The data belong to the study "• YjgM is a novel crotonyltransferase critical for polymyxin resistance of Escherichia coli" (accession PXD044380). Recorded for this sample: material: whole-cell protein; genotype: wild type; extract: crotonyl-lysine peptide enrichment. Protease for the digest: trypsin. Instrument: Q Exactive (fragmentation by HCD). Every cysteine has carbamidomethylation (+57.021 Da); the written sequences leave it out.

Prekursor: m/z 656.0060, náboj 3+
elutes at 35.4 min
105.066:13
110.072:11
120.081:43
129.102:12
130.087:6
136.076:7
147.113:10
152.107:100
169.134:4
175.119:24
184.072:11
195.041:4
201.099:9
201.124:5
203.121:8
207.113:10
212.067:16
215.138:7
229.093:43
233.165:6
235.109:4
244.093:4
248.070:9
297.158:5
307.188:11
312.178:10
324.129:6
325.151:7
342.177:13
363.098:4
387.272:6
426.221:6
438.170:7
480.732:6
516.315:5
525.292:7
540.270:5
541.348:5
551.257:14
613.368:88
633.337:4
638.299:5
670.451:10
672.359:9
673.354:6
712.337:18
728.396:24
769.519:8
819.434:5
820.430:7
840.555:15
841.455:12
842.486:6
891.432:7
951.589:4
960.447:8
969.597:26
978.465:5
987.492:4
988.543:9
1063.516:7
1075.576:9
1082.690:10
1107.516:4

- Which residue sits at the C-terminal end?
  Residue: arginine (R).

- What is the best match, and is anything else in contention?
  - ADHGGISGK(cr)SFIDPEVLR 99%

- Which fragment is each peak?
  110.072 → imm H
120.081 → imm F
175.119 → y1
307.188 → y5 2+
324.129 → b3
387.272 → y3
438.170 → b5
480.732 → b10-H2O 2+
516.315 → y4
551.257 → b6
613.368 → y5
728.396 → y6
891.432 → b9
960.447 → b10-H2O
978.465 → b10
988.543 → y8
1075.576 → y9
1107.516 → b11-H2O

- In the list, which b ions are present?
  b3, b5, b6, b9 and b10.

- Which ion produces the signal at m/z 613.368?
  The peak at m/z 613.368 is assigned to y5, which represents the last 5 residues (PEVLR), charge 1+.

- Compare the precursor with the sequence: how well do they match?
  Using the theoretical m/z of 656.0058, one obtains an error of +0.3 ppm.